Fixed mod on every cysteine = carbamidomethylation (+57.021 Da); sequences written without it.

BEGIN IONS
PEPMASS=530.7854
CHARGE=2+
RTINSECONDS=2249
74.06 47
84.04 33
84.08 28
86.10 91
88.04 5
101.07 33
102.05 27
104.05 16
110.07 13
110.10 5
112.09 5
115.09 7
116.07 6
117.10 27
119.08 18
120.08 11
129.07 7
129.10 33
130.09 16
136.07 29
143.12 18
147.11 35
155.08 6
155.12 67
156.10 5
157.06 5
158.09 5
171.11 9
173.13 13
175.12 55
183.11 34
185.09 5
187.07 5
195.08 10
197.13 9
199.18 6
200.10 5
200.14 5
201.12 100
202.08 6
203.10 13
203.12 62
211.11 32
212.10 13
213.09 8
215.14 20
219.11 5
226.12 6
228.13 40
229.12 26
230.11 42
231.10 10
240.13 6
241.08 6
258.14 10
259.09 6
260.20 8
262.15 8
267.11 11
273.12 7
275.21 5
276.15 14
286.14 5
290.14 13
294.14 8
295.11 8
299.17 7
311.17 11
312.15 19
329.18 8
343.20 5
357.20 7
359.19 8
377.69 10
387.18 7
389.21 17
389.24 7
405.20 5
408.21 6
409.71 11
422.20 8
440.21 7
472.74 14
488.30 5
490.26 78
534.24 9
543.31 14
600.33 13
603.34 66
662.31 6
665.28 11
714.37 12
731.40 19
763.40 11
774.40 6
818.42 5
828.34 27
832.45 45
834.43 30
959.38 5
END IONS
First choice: EVTQLTVDR - 99%
Molecular formula: C44H77N13O17; Calculated mass: 1059.5560 Da; Intensity explained: 44%; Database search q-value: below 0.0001; Source protein: Actin-related protein 2/3 complex subunit (zgc:86896, A0A671UDP1); Protein positions: 236-244; Species: Sparus aurata; Neutral mass: 1059.556 Da; Order taken from the database: E1-V2
Matched peaks: 74.06 imm. T, 84.04 imm. E-18, 86.10 imm. L/I, 88.04 imm. D, 101.07 imm. Q, 102.05 a1, 112.09 imm. R-17, 158.09 y1-17, 175.12 y1, 201.12 a2, 211.11 b2-18, 229.12 b2, 273.12 y2-17, 290.14 y2, 311.17 VTQ-18 internal, 312.15 b3-18, 329.18 VTQ internal, 343.20 TQL internal, 357.20 y6-18^2, 389.21 y3, 408.21 y7-17^2, 440.21 b4-18, 490.26 y4, 603.34 y5, 714.37 y6-17, 731.40 y6, 832.45 y7
Probably mixed in: VQAYGPGLEK [z=2] - 147.11 y1, 228.13 b2, 276.15 y2, 299.17 b3, 389.24 y3, 543.31 y5, 600.33 y6, 763.40 y7, 834.43 y8

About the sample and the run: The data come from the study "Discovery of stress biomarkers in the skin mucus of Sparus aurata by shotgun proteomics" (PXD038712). Sampled organism(s): Sparus aurata. Conditions of this sample: material: skin mucus; treatment: repeated net-handling. enzyme=trypsin. Instrument: Q Exactive.